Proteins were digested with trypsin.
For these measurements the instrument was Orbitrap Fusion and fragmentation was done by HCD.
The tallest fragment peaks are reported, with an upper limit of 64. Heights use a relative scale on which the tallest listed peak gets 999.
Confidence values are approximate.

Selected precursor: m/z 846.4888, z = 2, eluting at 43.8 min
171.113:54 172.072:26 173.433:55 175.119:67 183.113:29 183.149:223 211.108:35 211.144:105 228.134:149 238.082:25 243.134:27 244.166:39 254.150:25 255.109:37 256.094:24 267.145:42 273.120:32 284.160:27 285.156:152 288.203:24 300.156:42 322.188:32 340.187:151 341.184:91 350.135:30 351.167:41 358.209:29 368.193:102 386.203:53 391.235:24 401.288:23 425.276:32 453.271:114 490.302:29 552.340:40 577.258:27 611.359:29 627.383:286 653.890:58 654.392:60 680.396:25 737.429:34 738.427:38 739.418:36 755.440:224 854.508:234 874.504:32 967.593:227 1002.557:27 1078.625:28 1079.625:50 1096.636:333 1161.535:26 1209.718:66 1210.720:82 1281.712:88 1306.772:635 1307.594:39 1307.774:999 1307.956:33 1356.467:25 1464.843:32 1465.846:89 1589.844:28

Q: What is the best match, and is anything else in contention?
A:
#1 INGTPIELVQPEILR: almost certain

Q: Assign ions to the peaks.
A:
1307.774,y(11) isotope
1306.772,y(11)
1096.636,y(9)
627.383,y(5)
854.508,y(7)
967.593,y(8)
755.440,y(6)
183.149,internal-PI-CO
285.156,b(3)
340.187,internal-PIE
228.134,b(2)
453.271,internal-PIEL
211.144,internal-PI
368.193,b(4)-H2O
1210.720,y(10) isotope
175.119,y(1)
1209.718,y(10)
654.392,y(11)(2+) isotope
653.890,y(11)(2+)
386.203,b(4)
267.145,b(3)-H2O
552.340,internal-PIELV
255.109,internal-NGT-H2O
211.108,b(2)-NH3
737.429,y(6)-H2O
1464.843,y(13)
273.120,internal-NGT
358.209,a(4)
1078.625,y(9)-H2O
243.134,internal-IE
172.072,internal-NG
680.396,internal-PIELVQ
288.203,y(2)
401.288,y(3)

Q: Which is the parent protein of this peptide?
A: 40S ribosomal protein S16 (BVRB_3g070690, A0A0J8E5V8, Beta vulgaris), residues 35 to 49.

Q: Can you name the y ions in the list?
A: y1, y2, y3, y5, y6, y7, y8, y9, y10, y11 and y13.

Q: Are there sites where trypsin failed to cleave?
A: The peptide contains none.